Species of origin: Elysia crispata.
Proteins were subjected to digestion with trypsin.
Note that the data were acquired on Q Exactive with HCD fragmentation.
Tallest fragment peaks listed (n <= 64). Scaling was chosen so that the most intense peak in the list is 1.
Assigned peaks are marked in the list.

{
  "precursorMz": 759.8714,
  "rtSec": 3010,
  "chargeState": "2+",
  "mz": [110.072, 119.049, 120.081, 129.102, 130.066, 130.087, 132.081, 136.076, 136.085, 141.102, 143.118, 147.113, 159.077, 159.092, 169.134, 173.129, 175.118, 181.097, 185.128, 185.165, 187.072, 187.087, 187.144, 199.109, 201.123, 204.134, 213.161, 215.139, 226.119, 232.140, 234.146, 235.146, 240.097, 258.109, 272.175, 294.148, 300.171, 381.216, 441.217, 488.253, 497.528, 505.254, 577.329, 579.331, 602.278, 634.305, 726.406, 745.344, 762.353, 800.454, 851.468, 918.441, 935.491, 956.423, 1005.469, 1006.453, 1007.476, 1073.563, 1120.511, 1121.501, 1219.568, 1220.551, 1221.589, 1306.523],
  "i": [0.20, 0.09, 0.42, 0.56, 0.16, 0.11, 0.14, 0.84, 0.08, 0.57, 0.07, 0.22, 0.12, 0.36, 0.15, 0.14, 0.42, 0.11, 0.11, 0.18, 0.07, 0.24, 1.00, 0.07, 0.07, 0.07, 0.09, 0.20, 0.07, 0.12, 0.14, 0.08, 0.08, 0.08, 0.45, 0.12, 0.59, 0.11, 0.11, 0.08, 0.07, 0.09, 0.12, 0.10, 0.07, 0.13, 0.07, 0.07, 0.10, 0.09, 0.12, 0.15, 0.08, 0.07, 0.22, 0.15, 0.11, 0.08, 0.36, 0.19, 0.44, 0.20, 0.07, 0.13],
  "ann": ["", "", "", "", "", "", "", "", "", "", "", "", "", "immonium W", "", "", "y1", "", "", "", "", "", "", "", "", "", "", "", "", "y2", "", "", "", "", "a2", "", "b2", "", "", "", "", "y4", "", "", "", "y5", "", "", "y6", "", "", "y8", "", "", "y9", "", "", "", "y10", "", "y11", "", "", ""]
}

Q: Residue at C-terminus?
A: R, arginine.

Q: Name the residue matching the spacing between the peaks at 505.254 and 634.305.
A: The spacing of 129.051 matches glutamate (E), whose residue mass is 129.043.

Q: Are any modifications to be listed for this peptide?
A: Yes, the peptide bears carbamidomethylation on C10.

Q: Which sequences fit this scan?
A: LWVDSGVQEC(cam)LGR
Match confidence: firm

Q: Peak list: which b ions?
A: b2.